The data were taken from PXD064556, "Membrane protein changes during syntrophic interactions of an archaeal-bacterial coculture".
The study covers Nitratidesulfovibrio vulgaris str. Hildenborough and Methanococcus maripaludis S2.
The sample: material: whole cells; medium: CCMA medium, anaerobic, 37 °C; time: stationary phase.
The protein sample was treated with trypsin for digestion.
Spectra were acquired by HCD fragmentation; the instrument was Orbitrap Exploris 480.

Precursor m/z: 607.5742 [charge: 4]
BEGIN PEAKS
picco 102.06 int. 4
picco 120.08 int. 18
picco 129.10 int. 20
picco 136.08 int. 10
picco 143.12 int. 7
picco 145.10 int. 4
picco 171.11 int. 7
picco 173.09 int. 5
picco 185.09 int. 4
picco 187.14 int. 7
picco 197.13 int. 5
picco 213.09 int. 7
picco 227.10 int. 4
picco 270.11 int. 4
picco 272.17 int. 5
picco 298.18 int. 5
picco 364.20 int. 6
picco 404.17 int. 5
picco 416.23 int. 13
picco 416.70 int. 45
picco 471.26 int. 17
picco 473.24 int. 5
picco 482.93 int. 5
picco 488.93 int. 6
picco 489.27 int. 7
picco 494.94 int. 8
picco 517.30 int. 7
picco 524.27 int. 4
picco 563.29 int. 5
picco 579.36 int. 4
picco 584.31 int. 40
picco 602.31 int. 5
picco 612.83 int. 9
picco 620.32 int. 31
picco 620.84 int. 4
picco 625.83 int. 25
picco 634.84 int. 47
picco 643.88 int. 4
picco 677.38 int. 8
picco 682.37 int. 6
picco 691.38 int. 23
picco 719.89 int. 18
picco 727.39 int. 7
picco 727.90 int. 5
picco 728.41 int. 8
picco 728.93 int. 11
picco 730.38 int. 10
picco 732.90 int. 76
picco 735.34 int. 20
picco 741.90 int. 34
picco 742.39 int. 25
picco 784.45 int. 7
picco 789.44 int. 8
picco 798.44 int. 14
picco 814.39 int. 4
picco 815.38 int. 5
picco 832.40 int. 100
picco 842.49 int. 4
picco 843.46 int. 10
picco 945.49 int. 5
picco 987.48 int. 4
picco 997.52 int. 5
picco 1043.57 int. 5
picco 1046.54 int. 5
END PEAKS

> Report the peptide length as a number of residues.
Number of residues: 22.

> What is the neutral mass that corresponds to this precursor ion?
2426.268 Da = 4 × (m/z − 1.00728).

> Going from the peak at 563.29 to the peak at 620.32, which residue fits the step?
Here the gap is 57.03, a match for glycine (G) with its residue mass of 57.02.

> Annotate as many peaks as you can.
[(832.40, "y8+"), (732.90, "b13-H2O++"), (634.84, "b11++"), (416.70, "y8++"), (584.31, "b10++"), (741.90, "b13++"), (620.32, "y6+"), (625.83, "b11-H2O++"), (691.38, "b12++"), (735.34, "y7+"), (120.08, "imm(F)"), (471.26, "b8++"), (798.44, "b14++"), (416.23, "y4+"), (494.94, "b13+++"), (789.44, "b14-H2O++"), (727.39, "b6+"), (213.09, "internal PD"), (364.20, "b6++"), (682.37, "b12-H2O++"), (563.29, "y5+"), (945.49, "y9+"), (473.24, "y9++"), (272.17, "y2+"), (1046.54, "y10+"), (997.52, "b18-H2O++"), (815.38, "y8-NH3+"), (602.31, "y6-H2O+"), (102.06, "imm(E)"), (814.39, "y8-H2O+"), (227.10, "internal PE"), (270.11, "internal PDG"), (185.09, "internal SP")]

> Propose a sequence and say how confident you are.
- RRDLADTLPETLTLPDGFGSPR	confident, 99%

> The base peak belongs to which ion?
m/z 832.40 = y8+; the last 8 residues (PDGFGSPR), charge 1+.

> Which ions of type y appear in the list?
y2, y4, y5, y6, y7, y8, y9 and y10.

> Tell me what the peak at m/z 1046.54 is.
m/z 1046.54 represents y10+, namely the last 10 residues (TLPDGFGSPR), charge 1+.

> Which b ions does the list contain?
b6, b8, b10, b11, b12, b13 and b14.